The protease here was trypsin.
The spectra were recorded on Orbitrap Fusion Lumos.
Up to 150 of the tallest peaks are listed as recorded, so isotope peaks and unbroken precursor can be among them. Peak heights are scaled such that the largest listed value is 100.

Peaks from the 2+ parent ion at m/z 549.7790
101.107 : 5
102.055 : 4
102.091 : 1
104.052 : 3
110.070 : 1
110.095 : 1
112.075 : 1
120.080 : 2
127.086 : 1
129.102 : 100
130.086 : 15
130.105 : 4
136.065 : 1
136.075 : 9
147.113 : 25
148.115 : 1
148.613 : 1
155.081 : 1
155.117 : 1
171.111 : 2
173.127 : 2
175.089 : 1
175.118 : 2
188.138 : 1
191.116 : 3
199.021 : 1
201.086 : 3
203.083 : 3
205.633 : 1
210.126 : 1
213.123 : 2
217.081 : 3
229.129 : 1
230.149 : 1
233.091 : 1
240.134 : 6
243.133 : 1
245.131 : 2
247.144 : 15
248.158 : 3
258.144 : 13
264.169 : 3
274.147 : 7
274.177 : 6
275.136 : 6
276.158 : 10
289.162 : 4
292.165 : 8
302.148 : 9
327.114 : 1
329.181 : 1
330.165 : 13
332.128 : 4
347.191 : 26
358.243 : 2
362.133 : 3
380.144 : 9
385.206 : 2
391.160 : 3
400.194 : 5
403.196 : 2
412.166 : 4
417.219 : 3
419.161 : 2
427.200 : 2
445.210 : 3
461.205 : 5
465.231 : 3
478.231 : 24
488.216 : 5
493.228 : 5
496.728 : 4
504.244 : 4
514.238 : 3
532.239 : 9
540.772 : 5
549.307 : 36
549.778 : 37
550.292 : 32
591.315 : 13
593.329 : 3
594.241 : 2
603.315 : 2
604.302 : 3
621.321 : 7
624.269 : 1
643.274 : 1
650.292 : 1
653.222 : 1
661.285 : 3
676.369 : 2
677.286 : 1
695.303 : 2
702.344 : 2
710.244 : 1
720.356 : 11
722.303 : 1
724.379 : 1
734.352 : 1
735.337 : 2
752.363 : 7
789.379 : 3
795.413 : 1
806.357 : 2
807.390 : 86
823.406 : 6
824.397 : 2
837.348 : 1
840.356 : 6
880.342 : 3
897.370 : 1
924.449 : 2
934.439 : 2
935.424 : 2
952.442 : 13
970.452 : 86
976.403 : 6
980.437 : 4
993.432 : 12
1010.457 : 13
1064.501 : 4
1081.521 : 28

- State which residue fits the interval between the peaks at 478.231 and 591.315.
  The step is 113.084; leucine or isoleucine (L/I) has residue mass 113.084 and matches it.

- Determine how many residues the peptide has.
  A total of 9 residues.

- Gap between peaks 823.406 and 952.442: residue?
  With a residue mass of 129.043, glutamate (E) matches the gap of 129.036.

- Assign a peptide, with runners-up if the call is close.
  #1 KYSEIMAEK 99%

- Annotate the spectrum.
  147.113 y1, 276.158 y2, 347.191 y3, 478.231 y4, 591.315 y5, 720.356 y6, 807.390 y7, 970.452 y8, 292.165 b2, 621.321 b5, 752.363 b6, 823.406 b7, 952.442 b8, 129.102 y1-H2O, 130.086 y1-NH3, 258.144 y2-H2O, 329.181 y3-H2O, 330.165 y3-NH3, 461.205 y4-NH3, 702.344 y6-H2O, 789.379 y7-H2O, 275.136 b2-NH3, 603.315 b5-H2O, 604.302 b5-NH3, 734.352 b6-H2O, 735.337 b6-NH3, 403.196 b7-H2O 2+, 934.439 b8-H2O, 101.107 a1, 264.169 a2, 593.329 a5, 924.449 a8, 540.772 p-H2O 2+, 549.778 p 2+, 175.089 int(MA-CO), 201.086 int(AE), 203.083 int(MA), 217.081 int(SE), 243.133 int(EI), 245.131 int(IM), 332.128 int(MAE), 362.133 int(YSE-H2O), 380.144 int(YSE), 445.210 int(EIMA), 493.228 int(YSEI), 102.055 imm(E), 104.052 imm(M), 136.075 imm(Y), 130.105 y1-H2O iso1, 148.115 y1 iso1

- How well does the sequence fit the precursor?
  The error is +0.7 ppm, given a calculated m/z of 549.7786.

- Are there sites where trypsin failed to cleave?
  The count is 1, after K1.

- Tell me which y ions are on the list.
  y1, y2, y3, y4, y5, y6, y7 and y8.

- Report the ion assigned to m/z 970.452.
  m/z 970.452 is labelled y8, which refers to the last 8 residues (YSEIMAEK), charge 1+.